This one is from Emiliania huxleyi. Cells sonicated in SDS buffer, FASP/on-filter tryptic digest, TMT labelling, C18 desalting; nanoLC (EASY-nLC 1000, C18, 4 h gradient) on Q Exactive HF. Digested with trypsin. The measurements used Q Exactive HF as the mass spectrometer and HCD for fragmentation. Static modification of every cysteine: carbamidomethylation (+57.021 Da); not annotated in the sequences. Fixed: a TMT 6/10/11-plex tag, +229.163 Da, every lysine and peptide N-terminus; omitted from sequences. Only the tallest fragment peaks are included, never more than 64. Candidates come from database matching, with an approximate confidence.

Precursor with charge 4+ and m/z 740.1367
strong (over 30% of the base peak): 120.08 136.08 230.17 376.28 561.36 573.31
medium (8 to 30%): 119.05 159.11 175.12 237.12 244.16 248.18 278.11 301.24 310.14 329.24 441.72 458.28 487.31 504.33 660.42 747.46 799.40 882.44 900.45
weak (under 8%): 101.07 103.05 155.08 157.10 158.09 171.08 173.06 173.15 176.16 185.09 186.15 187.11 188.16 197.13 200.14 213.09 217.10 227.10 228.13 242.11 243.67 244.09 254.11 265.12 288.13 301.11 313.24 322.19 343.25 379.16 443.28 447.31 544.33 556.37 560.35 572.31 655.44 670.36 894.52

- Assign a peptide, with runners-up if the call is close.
  VEDPETYNLGDQITTSAFSVGQK
Certainty: high, 99%

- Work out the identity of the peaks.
  m/z 136.08: Y immonium
m/z 561.36: y3+
m/z 376.28: y1+
m/z 230.17: cleaved tag
m/z 573.31: b3+
m/z 120.08: F immonium
m/z 882.44: b6-H2O+
m/z 799.40: b5+
m/z 504.33: y2+
m/z 237.12: TY-CO internal
m/z 329.24: b1+
m/z 278.11: YN internal
m/z 900.45: b6+
m/z 159.11: SV-CO internal
m/z 487.31: y2-NH3+
m/z 458.28: b2+
m/z 301.24: a1+
m/z 660.42: y4+
m/z 747.46: y5+
m/z 244.16: y2-NH3++
m/z 101.07: Q immonium
m/z 544.33: y3-NH3+
m/z 200.14: NL-CO internal
m/z 227.10: PE internal
m/z 187.11: SV internal
m/z 244.09: DQ internal
m/z 301.11: GDQ internal
m/z 185.09: DP-CO internal
m/z 265.12: TY internal
m/z 670.36: b4+
m/z 894.52: y6+
m/z 228.13: NL internal
m/z 379.16: TYN internal
m/z 173.06: GD internal
m/z 213.09: DP internal
m/z 157.10: VG internal

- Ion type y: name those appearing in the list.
  y1, y2, y3, y4, y5 and y6.

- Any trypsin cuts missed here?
  Missed cleavages: none.

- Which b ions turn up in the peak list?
  b1, b2, b3, b4, b5 and b6.

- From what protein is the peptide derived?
  Large ribosomal subunit protein uL3c (rpl3, Q4G364), residues 85 to 107.